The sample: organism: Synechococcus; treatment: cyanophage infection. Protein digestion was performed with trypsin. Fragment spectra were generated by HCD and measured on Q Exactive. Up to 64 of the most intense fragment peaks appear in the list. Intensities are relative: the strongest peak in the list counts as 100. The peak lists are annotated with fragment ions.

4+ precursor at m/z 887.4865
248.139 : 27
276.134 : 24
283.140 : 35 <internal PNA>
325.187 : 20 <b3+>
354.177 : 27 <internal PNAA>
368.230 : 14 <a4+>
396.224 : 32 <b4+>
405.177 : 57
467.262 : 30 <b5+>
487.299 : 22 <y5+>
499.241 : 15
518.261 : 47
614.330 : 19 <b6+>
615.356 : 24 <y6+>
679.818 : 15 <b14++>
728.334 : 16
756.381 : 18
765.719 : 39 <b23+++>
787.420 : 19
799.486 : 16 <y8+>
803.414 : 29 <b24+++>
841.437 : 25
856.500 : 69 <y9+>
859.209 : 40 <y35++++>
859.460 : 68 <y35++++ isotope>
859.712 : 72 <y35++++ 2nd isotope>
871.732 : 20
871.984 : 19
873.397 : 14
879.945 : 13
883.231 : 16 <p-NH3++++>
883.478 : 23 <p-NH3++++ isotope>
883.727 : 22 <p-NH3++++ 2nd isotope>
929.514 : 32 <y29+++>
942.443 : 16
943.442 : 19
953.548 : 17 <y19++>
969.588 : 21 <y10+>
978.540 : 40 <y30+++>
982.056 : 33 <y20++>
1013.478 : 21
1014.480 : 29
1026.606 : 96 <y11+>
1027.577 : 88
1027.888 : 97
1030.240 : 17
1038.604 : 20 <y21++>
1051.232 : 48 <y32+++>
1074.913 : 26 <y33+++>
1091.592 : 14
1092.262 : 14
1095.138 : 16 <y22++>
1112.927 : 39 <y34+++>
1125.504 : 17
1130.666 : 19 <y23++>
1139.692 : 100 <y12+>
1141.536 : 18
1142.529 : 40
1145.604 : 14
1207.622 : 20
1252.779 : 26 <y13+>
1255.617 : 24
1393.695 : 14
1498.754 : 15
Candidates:
1. LPNAAFFGGM[+15.9949]GHAALLGTTSLGH[+57.0215]IIGIGAIQGLAAR, about even